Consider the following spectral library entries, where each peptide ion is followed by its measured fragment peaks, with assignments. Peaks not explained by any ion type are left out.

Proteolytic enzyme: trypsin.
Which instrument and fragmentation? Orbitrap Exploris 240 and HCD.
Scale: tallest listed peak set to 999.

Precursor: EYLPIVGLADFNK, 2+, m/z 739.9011
120.081 29 imm. F
129.102 81 y1-18
130.086 15 y1-17
136.076 59 imm. Y
147.113 41 y1
183.149 479 internal LP-28
211.144 355 internal LP
244.130 21 y2-17
261.156 71 y2
265.119 770 a2
275.103 182 b2-18
293.114 782 b2
310.213 107 internal PIV
324.229 27 internal LPI
357.177 23 internal GLAD
367.235 55 internal PIVG
388.187 41 b3-18
406.198 44 b3
408.225 91 y3
423.296 18 internal LPIV
480.319 46 internal PIVGL
485.240 31 b4-18
503.251 25 b4
523.252 95 y4
537.304 233 y10(2+)
551.356 39 internal PIVGLA
593.846 40 y11(2+)
594.290 156 y5
598.329 15 b5-18
707.373 74 y6
764.394 570 y7
846.444 25 y8-17
863.463 633 y8
976.547 134 y9
1055.594 29 y10-18
1056.579 52 y10-17
1073.600 999 y10
1186.685 60 y11
Confidence in the match: 99%

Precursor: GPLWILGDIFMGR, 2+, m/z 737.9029
120.081 173 imm. F
127.087 230 a2
155.082 440 b2
159.092 185 imm. W
175.119 64 y1
183.150 52 internal PL-28
211.144 41 internal PL
232.141 52 y2
240.171 88 a3
250.155 44 b3-18
268.166 281 b3
272.176 132 internal LW-28
300.171 94 internal LW
363.182 30 y3
397.225 46 internal PLW
426.251 220 a4
454.245 222 b4
510.249 70 y4
539.334 150 a5
567.330 148 b5
623.334 292 y5
652.420 31 a6
680.415 48 b6
795.383 697 y7
908.467 999 y8
1021.551 750 y9
1207.630 360 y10
1320.715 92 y11
Confidence in the match: 90%

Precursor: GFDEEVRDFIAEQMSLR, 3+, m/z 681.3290
101.071 102 imm. Q
102.055 123 imm. E
104.053 46 imm. M
120.081 999 imm. F
173.129 61 internal SL-28
175.119 186 y1
177.103 906 a2
201.124 49 internal SL
205.098 249 b2
245.077 89 internal DE
263.103 53 internal FD
288.203 45 y2
308.666 60 y5-18(2+)
320.125 133 b3
375.236 183 y3
506.276 216 y4
617.307 60 y5-17
634.335 296 y5
732.886 241 y12(2+)
763.377 109 y6
788.403 37 y13-18(2+)
797.408 243 y13(2+)
852.926 60 y14-18(2+)
853.424 71 y14-17(2+)
861.929 341 y14(2+)
910.437 71 y15-18(2+)
919.442 921 y15(2+)
1279.594 45 b11
Confidence in the match: 99%